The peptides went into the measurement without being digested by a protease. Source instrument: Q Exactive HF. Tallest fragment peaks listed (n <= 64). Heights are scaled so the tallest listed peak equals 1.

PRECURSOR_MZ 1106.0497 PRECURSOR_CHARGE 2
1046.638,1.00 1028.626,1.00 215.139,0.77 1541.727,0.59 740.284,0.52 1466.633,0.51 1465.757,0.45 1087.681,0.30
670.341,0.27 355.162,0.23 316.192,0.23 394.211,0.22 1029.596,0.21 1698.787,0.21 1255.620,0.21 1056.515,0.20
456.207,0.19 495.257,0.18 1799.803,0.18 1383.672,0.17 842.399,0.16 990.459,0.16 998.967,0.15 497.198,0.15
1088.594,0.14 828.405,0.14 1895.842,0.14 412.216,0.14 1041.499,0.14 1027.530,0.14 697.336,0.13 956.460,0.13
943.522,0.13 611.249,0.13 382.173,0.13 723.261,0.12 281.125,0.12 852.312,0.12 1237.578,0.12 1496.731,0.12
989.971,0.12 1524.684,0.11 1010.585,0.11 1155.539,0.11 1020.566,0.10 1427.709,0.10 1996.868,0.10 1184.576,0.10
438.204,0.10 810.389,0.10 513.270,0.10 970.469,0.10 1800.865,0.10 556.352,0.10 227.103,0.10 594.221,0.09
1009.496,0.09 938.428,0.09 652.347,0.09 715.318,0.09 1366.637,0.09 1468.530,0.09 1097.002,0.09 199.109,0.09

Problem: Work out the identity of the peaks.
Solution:
215.139 → y2
316.192 → y3
670.341 → y6
1056.515 → y10
1184.576 → y11
1255.620 → y12
1383.672 → y13
1496.731 → y14
1698.787 → y16
1799.803 → y17
412.216 → b5
513.270 → b6
715.318 → b8
828.405 → b9
956.460 → b10
1027.530 → b11
1155.539 → b12
1427.709 → b15
1541.727 → b16
1895.842 → b19
1996.868 → b20
998.967 → b20++
652.347 → y6-H2O
1237.578 → y12-H2O
1366.637 → y13-NH3
281.125 → b4-H2O
394.211 → b5-H2O
495.257 → b6-H2O
697.336 → b8-H2O
810.389 → b9-H2O
938.428 → b10-H2O
1009.496 → b11-H2O
1524.684 → b16-NH3
989.971 → b20-H2O++
990.459 → b20-NH3++
1097.002 → prec-H2O++
199.109 → internal-TP
227.103 → internal-PE
355.162 → internal-PEQ
456.207 → internal-PEQT

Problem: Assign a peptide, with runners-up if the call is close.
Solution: GGPSLTSDLQAQSKGNPEQTPV
How sure: 0.99